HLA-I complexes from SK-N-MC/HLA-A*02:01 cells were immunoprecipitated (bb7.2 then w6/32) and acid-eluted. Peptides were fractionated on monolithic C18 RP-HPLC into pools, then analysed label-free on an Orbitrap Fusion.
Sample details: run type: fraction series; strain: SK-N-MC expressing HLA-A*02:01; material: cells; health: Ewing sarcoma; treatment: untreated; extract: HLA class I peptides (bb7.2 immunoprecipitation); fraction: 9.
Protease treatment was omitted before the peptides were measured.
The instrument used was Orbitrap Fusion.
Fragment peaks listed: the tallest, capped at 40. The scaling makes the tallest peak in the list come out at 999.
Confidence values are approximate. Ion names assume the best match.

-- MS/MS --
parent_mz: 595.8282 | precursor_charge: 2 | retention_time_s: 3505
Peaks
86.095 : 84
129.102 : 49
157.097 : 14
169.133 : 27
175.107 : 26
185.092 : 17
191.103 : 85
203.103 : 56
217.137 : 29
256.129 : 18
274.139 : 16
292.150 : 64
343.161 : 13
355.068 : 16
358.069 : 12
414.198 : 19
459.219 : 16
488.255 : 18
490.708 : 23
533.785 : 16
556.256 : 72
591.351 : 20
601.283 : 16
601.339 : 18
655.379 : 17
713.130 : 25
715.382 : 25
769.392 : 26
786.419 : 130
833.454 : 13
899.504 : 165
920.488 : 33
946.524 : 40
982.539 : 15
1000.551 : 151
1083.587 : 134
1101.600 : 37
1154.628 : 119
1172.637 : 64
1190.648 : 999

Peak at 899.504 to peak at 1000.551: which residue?
That is a gap of 101.047, so it matches threonine (T) (residue mass 101.048).

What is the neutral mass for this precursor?
Applying (m/z − 1.00728) × 2 yields 1189.642 Da.

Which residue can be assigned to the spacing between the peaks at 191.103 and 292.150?
For a gap of 101.047, the match is threonine (T), with residue mass 101.048.

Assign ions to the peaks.
1190.65,precursor
899.50,b8
1000.55,b9
1083.59,b10-H2O
786.42,b7
191.10,y2
86.10,imm L/I
292.15,y3
946.52,y9
1101.60,b10
217.14,a2
769.39,b7-NH3
715.38,b6
414.20,internal DLNA
488.26,b4
601.34,b5
274.14,y3-H2O
982.54,b9-H2O
343.16,internal DLN

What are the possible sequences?
LMKDLNAITTA - very high

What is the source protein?
Neogenin (NEO1, Q92859), residues 1451 to 1461.

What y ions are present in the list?
y2, y3 and y9.